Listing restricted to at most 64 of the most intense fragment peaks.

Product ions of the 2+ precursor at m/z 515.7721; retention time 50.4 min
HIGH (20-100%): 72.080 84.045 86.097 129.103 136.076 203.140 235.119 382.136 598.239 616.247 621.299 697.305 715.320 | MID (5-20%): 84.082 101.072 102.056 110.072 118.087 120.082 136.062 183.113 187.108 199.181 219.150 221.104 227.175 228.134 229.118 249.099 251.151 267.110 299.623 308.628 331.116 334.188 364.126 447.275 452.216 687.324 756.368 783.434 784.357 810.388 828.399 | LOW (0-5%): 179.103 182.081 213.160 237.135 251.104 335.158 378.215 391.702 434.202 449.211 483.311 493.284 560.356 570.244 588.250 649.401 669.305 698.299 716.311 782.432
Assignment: EHDPHVLLA
Conf.: 99%
Not ruled out: none close
Modifications: none; Elemental formula: C46H71N13O14; Theoretical neutral mass: 1029.5243 Da; Precursor error: +5.1 ppm; Share of listed intensity explained: 61%; Source protein: Pre-mRNA-processing factor 6 (PRPF6, O94906); Position in protein: 838-846; Taxon: Homo sapiens; Observed mass: 1029.530 Da; Order not fixed by the main ion series: E1-H2, P4-H5, L8-A9
What each peak is: imm. L/I = 86.097; imm. V = 72.080; b6 = 715.320; b5 = 616.247; b5-H2O = 598.239; b6-H2O = 697.305; y2 = 203.140; b3 = 382.136; imm. E-H2O = 84.045; internal PH = 235.119; b7 = 828.399; b2-H2O = 249.099; b7-H2O = 810.388; b3-H2O = 364.126; b5++ = 308.628; b2 = 267.110; internal LL-CO = 199.181; internal PHV = 334.188; imm. H = 110.072; internal LL = 227.175; internal PHVL = 447.275; b5-H2O++ = 299.623; a6 = 687.324; a1 = 102.056; internal VL = 213.160; y6 = 649.401; internal PHVLL = 560.356; internal HV = 237.135; a5 = 588.250

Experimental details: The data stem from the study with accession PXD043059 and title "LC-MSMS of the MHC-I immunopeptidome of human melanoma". organism=Homo sapiens. The study maps the MHC class I immunopeptidome of human melanoma to identify tumor antigens for immunotherapy. HLA class I-bound peptides were immunopurified and sequenced by LC-MS/MS, and the peptides were identified against sample-specific databases built from RNA-sequencing. The deposited runs come from several melanoma samples (cell lines or tumor tissues), each injected once or twice, with no treatment groups. Prep note: protease digestion skipped. The spectra were recorded on orbitrap.